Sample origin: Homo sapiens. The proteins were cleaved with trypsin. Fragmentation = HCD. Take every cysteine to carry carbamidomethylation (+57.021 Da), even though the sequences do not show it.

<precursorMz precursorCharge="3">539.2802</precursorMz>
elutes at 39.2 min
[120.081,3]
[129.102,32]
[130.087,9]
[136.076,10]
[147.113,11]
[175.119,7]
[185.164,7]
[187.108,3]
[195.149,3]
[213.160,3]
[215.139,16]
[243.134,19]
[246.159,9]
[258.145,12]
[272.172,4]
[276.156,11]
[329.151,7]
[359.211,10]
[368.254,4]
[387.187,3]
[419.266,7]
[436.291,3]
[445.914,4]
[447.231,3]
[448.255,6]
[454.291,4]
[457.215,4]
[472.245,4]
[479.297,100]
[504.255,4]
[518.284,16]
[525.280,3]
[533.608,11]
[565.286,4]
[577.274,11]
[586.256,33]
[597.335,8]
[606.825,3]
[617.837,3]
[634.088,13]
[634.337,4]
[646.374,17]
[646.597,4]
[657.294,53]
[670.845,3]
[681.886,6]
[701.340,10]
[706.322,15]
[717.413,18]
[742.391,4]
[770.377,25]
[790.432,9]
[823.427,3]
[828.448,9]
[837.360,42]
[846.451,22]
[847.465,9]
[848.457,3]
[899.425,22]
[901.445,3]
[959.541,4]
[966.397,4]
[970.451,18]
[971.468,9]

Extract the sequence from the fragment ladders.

The precursor is at m/z 539.2802, its charge is 3+, and its neutral mass is 1614.819 Da.

Reading the y ions from the C-terminus, with water plus a proton (19.018) as the start:
y1 147.113: +128.095 = K
y2 276.156: +129.043 = E
y4 518.284: +242.128 = a gap consistent with E + L/I, or K + N
y5 646.374: +128.090 = K
y6 717.413: +71.039 = A
y7 846.451: +129.038 = E
y8 959.541: +113.090 = L/I
Difference between MH+ and the last y ion: 656.29 = a gap, left open

b ladder, starting at 1.007 for a proton, read from the N-terminus:
b(n) 329.151: +328.144 = a gap, left open
b(n) 457.215: +128.064 = Q
b(n) 586.256: +129.041 = E
b(n) 657.294: +71.038 = A
b(n) 770.377: +113.083 = L/I
b(n) 899.425: +129.048 = E
b(n) 970.451: +71.026 = A

From these steps alone: [328.144]QEALEAK[242.128]EK. Each L may be isoleucine.

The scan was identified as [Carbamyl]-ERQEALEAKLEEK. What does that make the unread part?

[Carbamyl]-ER weighs 328.150, for the gap of 328.144.
LE weighs 242.127, for the gap of 242.128.
The whole peptide comes to 1614.821 Da, against 1614.819 measured.

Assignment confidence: confident, 99%
Ions assigned:
147.113,y1 +K
276.156,y2 +E
518.284,y4 +LE
646.374,y5 +K
717.413,y6 +A
359.211,y6++
846.451,y7 +E
959.541,y8 +L
329.151,b2 +[Carbamyl]-ER
457.215,b3 +Q
586.256,b4 +E
657.294,b5 +A
770.377,b6 +L
899.425,b7 +E
970.451,b8 +A
670.845,b11++ +KLE
129.102,y1-H2O
130.087,y1-NH3
258.145,y2-H2O
387.187,y3-H2O
828.448,y7-H2O
533.608,parent-NH3+++
215.139,int. LE-CO
243.134,int. LE